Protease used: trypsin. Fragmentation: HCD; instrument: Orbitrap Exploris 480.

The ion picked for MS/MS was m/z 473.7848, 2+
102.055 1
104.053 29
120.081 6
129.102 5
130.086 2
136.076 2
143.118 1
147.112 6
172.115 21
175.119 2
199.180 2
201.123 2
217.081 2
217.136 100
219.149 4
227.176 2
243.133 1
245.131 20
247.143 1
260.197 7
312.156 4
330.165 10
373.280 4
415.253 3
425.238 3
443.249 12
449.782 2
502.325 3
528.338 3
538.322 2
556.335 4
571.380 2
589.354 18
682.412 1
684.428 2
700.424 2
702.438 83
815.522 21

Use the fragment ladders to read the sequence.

The neutral mass calculated from the precursor m/z 473.7848 and charge 2+ is 945.555 Da.

y series, C-terminal end first, starting from the mass of water plus a proton (19.018):
y1 147.112: +128.094 = K
y2 260.197: +113.085 = L/I
y3 373.280: +113.083 = L/I
y4 502.325: +129.045 = E
y5 589.354: +87.029 = S
y6 702.438: +113.084 = L/I
y7 815.522: +113.084 = L/I
Difference between MH+ and the last y ion: 131.04 = M

Match: MILSELLK, calculated mass 945.557 Da. Telling L from I takes more than these masses.

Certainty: near certain
Peak annotations: y(1) +K (147.112) | y(2) +L (260.197) | y(3) +L (373.280) | y(4) +E (502.325) | y(5) +S (589.354) | y(6) +L (702.438) | y(7) +I (815.522) | b(2) +MI (245.131) | y(1)-H2O (129.102) | y(1)-NH3 (130.086) | y(6)-H2O (684.428) | a(2) (217.136) | int(IL-CO) (199.180) | int(LS) (201.123) | int(SE) (217.081) | int(IL) (227.176) | int(EL) (243.133) | int(LSE-H2O) (312.156) | int(LSE) (330.165) | int(ILSE) (443.249) | imm(E) (102.055) | imm(M) (104.053)